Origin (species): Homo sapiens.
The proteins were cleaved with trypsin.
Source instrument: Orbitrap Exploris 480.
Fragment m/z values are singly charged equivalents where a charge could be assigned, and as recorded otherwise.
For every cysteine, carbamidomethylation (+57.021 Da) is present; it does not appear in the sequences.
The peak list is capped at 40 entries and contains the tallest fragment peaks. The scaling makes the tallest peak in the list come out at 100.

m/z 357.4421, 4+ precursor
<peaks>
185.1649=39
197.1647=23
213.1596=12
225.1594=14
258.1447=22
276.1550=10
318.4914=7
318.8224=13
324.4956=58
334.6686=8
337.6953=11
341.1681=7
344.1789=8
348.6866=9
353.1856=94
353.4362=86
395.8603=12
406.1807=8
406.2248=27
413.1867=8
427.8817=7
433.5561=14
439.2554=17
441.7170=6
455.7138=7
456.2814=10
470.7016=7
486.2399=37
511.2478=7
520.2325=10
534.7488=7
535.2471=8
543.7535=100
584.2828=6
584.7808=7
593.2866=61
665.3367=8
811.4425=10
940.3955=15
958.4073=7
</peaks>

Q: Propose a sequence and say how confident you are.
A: KLVDCHRELEK (confidence 99%)

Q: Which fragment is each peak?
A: 185.1649 = int(LV-CO), 213.1596 = int(LV), 225.1594 = b2-NH3, 258.1447 = y2-H2O, 276.1550 = y2, 324.4956 = y7^3, 337.6953 = y5^2, 353.1856 = prec-NH3^4, 353.4362 = prec-NH3^4 M+1, 395.8603 = y9^3, 406.2248 = y6^2, 433.5561 = y10^3, 439.2554 = b4-NH3, 456.2814 = b4, 486.2399 = y7^2, 511.2478 = b8-NH3^2, 534.7488 = y8-H2O^2, 535.2471 = y8-H2O^2 M+1, 543.7535 = y8^2, 584.2828 = y9-H2O^2, 584.7808 = y9-H2O^2 M+1, 593.2866 = y9^2, 811.4425 = y6

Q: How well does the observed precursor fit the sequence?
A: By calculation the m/z is 357.4422, which means an error of -0.4 ppm.

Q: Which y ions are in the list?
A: y2, y5, y6, y7, y8, y9 and y10.